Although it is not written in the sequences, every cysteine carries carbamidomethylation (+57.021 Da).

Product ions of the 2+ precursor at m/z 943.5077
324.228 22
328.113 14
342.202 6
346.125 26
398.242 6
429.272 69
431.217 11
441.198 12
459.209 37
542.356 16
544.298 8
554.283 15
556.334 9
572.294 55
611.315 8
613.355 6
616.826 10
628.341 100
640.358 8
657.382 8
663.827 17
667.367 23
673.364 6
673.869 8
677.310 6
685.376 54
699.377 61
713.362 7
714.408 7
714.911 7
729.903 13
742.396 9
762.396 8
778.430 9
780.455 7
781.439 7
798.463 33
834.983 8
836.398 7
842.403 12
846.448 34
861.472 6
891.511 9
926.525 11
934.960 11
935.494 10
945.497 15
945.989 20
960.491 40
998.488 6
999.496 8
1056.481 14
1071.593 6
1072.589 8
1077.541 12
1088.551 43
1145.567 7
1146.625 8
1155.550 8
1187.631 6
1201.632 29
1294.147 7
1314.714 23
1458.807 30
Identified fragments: b3-H2O 328.113, b3 346.125, a4 431.217, b4-H2O 441.198, b4 459.209, a5 544.298, b5-H2O 554.283, b5 572.294, y5-NH3 611.315, y5 628.341, a6 657.382, b6-H2O 667.367, b6 685.376, y6 699.377, y12 2+ 714.408, y12 2+ M+1 714.911, b7-H2O 780.455, b7 798.463, y7 846.448, b8 926.525, y8 960.491, y9 1088.551, b10 1187.631, y10 1201.632, y11 1314.714
Putative peptide: ESEIILLQNFAPNLER
Chance of being right: 99%
Mods: none
Molecular formula: C84H136N22O27
Theoretical neutral mass: 1884.9945 Da
Share of listed intensity explained: 60%
Backbone bonds with an ion: 9 of 15
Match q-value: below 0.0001
Source protein: VWFA domain-containing protein (XAT740_LOCUS4388, A0A813UP78)
Precursor neutral mass: 1885.001 Da
Residues the ladder does not order: E1-E3, P12-R16
Probably mixed in: LVETGLEFGVEGFTNFK, 2+, precursor 943.98. Ions: b3 342.202, b6 613.355, y6 713.362, b7 742.396, y7 842.403, y10 1145.567

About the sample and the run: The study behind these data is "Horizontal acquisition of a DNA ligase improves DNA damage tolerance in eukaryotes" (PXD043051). Source organism: Adineta vaga. Sample details: material: whole animal soluble protein extract. The digesting enzyme was trypsin. Mass spectrometer used: timsTOF Pro.